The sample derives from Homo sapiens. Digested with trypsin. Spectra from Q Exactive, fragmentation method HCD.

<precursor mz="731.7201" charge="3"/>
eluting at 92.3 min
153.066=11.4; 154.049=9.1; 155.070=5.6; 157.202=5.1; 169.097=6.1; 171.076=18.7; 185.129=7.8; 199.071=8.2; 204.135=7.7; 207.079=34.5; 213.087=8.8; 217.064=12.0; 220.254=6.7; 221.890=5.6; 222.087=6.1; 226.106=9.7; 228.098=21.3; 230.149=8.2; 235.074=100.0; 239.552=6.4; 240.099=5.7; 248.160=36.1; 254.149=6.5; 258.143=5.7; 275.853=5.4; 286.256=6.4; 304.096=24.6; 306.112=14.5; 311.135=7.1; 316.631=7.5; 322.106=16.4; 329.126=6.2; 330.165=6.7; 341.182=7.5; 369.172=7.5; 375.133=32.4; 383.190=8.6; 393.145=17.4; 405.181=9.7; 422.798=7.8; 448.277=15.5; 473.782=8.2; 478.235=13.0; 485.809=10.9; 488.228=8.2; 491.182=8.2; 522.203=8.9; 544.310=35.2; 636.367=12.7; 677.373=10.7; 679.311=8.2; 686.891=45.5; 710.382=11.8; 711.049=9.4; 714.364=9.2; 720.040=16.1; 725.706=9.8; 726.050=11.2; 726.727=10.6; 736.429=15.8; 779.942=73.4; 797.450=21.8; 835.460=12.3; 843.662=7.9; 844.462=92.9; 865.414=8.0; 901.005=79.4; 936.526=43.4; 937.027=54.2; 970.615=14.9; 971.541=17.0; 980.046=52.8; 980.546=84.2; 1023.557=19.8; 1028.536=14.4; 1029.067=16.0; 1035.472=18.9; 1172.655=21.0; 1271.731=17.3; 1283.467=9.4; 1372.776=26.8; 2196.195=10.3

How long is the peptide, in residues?
The peptide has 21 residues.

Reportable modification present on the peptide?
Affirmative: oxidation on M1.

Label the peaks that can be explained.
b(2)	235.074
y(16)(2+)	844.462
y(19)(2+) M+1	980.546
y(17)(2+)	901.005
y(15)(2+)	779.942
y(18)(2+) M+1	937.027
y(19)(2+)	980.046
y(13)(2+)	686.891
y(18)(2+)	936.526
y(2)	248.160
a(2)	207.079
b(4)-H2O	375.133
y(13)	1372.776
b(3)-H2O	304.096
y(11)	1172.655
y(20)(2+)	1023.557
b(2)-CH4SO	171.076
b(4)	393.145
y(12)	1271.731
b(3)	322.106
y(14)(2+)	736.429
y(4)	448.277
y(9)	970.615
y(12)(2+)	636.367
y(16)-H2O(2+)	835.460
b(2)-H2O	217.064
precursor-CH4SO(3+)	710.382
precursor-NH3(3+)	726.050
y(9)(2+)	485.809
precursor-H2O(3+)	725.706
y(2)-H2O	230.149
internal AL	185.129
internal LES	330.165

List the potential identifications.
{"M[Oxidation]SSALESVTVSDRPLGVSITK": "99%"}

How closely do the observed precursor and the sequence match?
theoretical_mz=731.7192; error=+1.2 ppm.

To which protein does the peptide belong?
Cyclic AMP-dependent transcription factor ATF-3 (ATF3, P18847), residues 58 to 78.

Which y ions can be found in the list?
y2, y4, y9, y11, y12, y13, y14, y15, y16, y17, y18, y19 and y20.